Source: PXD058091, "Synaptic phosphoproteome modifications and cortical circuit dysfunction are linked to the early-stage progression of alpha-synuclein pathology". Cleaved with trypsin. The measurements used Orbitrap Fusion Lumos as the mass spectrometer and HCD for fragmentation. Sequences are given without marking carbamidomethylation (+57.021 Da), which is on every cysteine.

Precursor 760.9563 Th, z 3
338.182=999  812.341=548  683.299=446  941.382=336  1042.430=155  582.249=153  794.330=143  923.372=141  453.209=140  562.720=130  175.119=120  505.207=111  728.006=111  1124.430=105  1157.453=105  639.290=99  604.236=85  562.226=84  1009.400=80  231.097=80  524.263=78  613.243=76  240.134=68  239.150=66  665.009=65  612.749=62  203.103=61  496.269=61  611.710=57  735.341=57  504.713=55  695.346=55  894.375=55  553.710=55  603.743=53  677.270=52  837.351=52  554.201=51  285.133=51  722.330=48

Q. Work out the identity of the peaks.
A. 175.119 -> y1 | 203.103 -> internal TE-CO | 231.097 -> internal TE | 239.150 -> b2-H2O | 240.134 -> b2-NH3 | 285.133 -> internal FH | 338.182 -> y2 | 453.209 -> y3 | 524.263 -> b4-NH3 | 582.249 -> y4 | 611.710 -> b10-NH3^2 | 639.290 -> b5-NH3 | 683.299 -> y5 | 794.330 -> y6-H2O | 812.341 -> y6 | 923.372 -> y7-H2O | 941.382 -> y7 | 1042.430 -> y8 | 1157.453 -> y9

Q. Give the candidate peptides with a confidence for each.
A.
1. QKFHDS[+79.9663]EGDDTEETEDYR [99%]

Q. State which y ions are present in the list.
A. y1, y2, y3, y4, y5, y6, y7, y8 and y9.